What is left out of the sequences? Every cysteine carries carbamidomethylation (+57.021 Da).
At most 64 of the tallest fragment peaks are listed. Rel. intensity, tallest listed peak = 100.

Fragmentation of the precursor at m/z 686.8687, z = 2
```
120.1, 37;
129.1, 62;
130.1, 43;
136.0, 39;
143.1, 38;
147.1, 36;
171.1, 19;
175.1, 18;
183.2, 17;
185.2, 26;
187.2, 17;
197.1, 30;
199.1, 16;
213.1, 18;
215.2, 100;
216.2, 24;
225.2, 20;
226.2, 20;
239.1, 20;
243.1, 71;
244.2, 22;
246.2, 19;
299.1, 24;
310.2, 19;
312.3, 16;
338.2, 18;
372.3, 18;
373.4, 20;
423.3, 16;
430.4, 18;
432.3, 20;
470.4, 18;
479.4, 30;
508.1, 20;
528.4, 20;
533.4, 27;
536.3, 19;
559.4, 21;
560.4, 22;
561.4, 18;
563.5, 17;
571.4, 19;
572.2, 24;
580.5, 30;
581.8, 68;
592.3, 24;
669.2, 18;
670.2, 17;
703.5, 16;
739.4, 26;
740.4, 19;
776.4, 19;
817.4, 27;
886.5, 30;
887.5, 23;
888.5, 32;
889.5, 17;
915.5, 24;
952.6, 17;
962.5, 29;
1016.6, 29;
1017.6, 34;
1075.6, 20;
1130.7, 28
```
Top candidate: EILEANGITADVK, almost certain, 99%
Modifications: none; Matched intensity: 33%; Backbone bonds with an ion: 9 of 12; Neutral mass: 1371.723 Da
Marked peaks:
```
120.1, 37 <none>;
129.1, 62 <y1-H2O>;
130.1, 43 <none>;
136.0, 39 <none>;
143.1, 38 <none>;
147.1, 36 <y1>;
171.1, 19 <none>;
175.1, 18 <none>;
183.2, 17 <none>;
185.2, 26 <none>;
187.2, 17 <none>;
197.1, 30 <none>;
199.1, 16 <none>;
213.1, 18 <none>;
215.2, 100 <a2>;
216.2, 24 <none>;
225.2, 20 <b2-H2O>;
226.2, 20 <none>;
239.1, 20 <none>;
243.1, 71 <b2>;
244.2, 22 <none>;
246.2, 19 <y2>;
299.1, 24 <none>;
310.2, 19 <none>;
312.3, 16 <none>;
338.2, 18 <b3-H2O>;
372.3, 18 <none>;
373.4, 20 <none>;
423.3, 16 <none>;
430.4, 18 <none>;
432.3, 20 <y4>;
470.4, 18 <none>;
479.4, 30 <none>;
508.1, 20 <none>;
528.4, 20 <a5>;
533.4, 27 <y5>;
536.3, 19 <none>;
559.4, 21 <none>;
560.4, 22 <none>;
561.4, 18 <none>;
563.5, 17 <none>;
571.4, 19 <none>;
572.2, 24 <none>;
580.5, 30 <none>;
581.8, 68 <none>;
592.3, 24 <none>;
669.2, 18 <none>;
670.2, 17 <none>;
703.5, 16 <y7>;
739.4, 26 <none>;
740.4, 19 <none>;
776.4, 19 <none>;
817.4, 27 <y8>;
886.5, 30 <none>;
887.5, 23 <none>;
888.5, 32 <y9>;
889.5, 17 <y9 iso1>;
915.5, 24 <none>;
952.6, 17 <none>;
962.5, 29 <none>;
1016.6, 29 <none>;
1017.6, 34 <y10>;
1075.6, 20 <none>;
1130.7, 28 <y11>
```

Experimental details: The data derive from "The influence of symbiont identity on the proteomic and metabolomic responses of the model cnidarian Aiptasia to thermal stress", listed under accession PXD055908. Source species: Exaiptasia diaphana. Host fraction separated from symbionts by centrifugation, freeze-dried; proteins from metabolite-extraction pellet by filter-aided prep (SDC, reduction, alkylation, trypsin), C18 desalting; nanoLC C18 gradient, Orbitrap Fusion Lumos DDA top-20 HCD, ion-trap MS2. Sample conditions: material: host tissue fraction (symbionts removed). Protease for the digest: trypsin. Instrument used: Orbitrap Fusion Lumos. Fragmentation used: HCD. Fragment masses are of low resolution, good to about 0.5 m/z.